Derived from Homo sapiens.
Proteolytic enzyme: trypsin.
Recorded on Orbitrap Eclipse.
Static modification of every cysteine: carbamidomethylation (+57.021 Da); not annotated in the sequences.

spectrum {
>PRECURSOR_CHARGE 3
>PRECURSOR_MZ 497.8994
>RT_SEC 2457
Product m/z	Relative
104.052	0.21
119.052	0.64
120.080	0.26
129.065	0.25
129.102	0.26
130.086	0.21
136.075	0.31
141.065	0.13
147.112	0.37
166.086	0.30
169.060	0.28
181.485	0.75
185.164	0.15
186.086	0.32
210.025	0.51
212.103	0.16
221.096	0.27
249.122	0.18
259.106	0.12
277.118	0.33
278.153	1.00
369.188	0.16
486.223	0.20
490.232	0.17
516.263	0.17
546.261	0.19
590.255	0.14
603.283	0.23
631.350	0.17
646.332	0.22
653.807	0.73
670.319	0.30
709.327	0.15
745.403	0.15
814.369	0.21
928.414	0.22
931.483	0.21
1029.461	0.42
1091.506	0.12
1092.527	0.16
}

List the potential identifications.
GQTNCWVRPDMK
Probability: 0.99

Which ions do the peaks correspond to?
[(147.11, "y1 +K"), (278.15, "y2 +M"), (490.23, "y4 +PD"), (646.33, "y5 +R"), (745.40, "y6 +V"), (931.48, "y7 +W"), (1091.51, "y8 +C"), (546.26, "y8²⁺"), (603.28, "y9²⁺ +N"), (653.81, "y10²⁺ +T"), (186.09, "b2 +GQ"), (129.10, "y1-H2O"), (130.09, "y1-NH3"), (709.33, "y11-NH3²⁺"), (169.06, "b2-NH3"), (369.19, "int(RPD)"), (104.05, "imm. M")]

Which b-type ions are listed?
b2.

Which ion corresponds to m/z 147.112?
For m/z 147.112, the assignment is y1: the last residue (K), charge 1+.

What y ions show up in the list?
y1, y2, y4, y5, y6, y7, y8, y9 and y10.

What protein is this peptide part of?
Leucine--tRNA ligase, cytoplasmic (LARS1, Q9P2J5), residues 301 to 312.